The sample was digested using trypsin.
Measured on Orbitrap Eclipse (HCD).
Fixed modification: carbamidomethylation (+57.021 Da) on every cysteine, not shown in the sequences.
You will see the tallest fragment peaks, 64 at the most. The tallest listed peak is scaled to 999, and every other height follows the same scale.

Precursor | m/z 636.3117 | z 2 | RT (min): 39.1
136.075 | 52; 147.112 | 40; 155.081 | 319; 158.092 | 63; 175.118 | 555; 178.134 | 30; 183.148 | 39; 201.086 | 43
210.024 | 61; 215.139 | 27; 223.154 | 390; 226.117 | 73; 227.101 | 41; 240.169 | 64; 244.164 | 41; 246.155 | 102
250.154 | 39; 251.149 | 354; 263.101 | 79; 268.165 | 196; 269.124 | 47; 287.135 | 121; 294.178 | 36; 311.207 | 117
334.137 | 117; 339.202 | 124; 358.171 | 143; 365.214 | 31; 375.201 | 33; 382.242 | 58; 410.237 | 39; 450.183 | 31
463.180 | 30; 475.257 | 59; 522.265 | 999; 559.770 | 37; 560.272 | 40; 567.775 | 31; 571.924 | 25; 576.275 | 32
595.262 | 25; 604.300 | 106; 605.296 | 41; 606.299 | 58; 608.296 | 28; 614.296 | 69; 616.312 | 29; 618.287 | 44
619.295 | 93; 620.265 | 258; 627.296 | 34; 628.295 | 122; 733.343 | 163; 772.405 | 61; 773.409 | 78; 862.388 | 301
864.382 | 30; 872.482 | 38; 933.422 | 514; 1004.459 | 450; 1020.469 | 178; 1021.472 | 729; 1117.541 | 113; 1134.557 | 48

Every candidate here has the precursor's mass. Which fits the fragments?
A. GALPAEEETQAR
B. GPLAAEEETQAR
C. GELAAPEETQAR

The answer is B, GPLAAEEETQAR. b and y ions matched: 9 for A, 13 for B and 5 for C.

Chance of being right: 0.99
Peak annotations:
155.081	b2
158.092	y1-NH3
175.118	y1
201.086	internal-AE
240.169	a3
246.155	y2
250.154	b3-H2O
268.165	b3
311.207	a4
339.202	b4
358.171	y6-H2O++
382.242	a5
410.237	b5
475.257	y4
604.300	y5
733.343	y6
862.388	y7
933.422	y8
1004.459	y9
1117.541	y10